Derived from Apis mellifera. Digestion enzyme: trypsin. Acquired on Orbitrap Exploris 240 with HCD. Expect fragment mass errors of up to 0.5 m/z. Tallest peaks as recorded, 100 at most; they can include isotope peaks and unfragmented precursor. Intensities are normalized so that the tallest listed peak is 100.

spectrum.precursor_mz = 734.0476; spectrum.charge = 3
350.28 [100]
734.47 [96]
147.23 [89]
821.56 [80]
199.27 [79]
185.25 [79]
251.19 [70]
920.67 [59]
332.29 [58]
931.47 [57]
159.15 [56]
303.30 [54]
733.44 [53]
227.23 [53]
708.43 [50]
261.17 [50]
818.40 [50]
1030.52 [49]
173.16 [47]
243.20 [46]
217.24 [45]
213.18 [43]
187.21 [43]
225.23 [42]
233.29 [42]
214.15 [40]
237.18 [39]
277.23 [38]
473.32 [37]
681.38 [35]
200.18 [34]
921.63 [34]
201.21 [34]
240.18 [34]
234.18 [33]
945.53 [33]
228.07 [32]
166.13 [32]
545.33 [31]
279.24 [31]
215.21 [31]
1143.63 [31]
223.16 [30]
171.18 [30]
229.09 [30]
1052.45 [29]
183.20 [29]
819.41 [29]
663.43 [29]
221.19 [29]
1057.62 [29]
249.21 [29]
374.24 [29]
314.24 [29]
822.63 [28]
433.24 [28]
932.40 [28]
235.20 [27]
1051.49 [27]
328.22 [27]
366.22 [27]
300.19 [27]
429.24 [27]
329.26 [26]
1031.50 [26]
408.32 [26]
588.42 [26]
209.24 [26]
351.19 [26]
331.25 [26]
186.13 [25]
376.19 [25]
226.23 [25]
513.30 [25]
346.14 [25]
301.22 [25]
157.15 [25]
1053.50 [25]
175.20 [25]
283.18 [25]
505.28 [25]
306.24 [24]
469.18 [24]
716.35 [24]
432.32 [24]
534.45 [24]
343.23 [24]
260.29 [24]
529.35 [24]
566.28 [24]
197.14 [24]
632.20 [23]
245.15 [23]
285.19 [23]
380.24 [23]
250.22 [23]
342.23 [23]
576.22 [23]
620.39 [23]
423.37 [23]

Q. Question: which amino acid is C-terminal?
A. Lysine, K.

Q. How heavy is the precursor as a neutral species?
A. 2199.121 Da, which is the difference m/z − 1.00728 multiplied by 3.

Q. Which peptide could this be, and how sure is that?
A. VIHSEDYADIHVLYLEGVK (confidence 99%)

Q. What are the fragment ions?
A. y(1) = 147.23, y(3) = 303.30, y(4) = 432.32, y(5) = 545.33, y(6) = 708.43, y(7) = 821.56, y(8) = 920.67, y(9) = 1057.62, y(9)++ = 529.35, y(14)++ = 818.40, b(2) = 213.18, b(3) = 350.28, b(5) = 566.28, b(6) = 681.38, b(9) = 1030.52, b(10) = 1143.63, a(2) = 185.25, b(6)-H2O or y(17)+++ = 663.43, b(3) isotope = 351.19, y(7) isotope = 822.63, y(8) isotope = 921.63, b(9) isotope = 1031.50

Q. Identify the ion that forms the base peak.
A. The identity of the m/z 350.28 peak is b(3): the first 3 residues (VIH), charge 1+.

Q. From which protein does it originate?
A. Nuclear pore membrane glycoprotein 210 (LOC100577501, A0A7M7GF90), residues 1158 to 1176.

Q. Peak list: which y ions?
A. y1, y3, y4, y5, y6, y7, y8, y9 and y14.